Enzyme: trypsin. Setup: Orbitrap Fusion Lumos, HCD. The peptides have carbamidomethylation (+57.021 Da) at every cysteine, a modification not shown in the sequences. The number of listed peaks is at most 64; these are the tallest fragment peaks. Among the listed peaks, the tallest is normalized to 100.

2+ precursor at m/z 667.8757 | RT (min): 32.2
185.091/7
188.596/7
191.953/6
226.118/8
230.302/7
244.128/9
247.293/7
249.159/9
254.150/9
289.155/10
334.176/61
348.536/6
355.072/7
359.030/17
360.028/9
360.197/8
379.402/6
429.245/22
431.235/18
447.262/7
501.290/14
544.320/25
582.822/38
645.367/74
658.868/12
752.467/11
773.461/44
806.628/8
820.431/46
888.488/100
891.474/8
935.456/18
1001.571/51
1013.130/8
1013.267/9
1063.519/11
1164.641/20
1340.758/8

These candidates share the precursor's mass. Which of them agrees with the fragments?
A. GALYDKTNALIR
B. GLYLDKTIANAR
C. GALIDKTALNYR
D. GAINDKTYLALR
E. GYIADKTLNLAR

B = GLYLDKTIANAR.

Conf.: 99%
Fragment matches:
DK internal	244.13
b(3)	334.18
y(3)	360.20
b(4)-18	429.25
y(4)	431.24
b(4)	447.26
y(9)(2+)	501.29
y(5)	544.32
y(10)(2+)	582.82
y(6)	645.37
precursor-18(2+)	658.87
y(7)	773.46
y(8)	888.49
y(9)	1001.57
y(10)	1164.64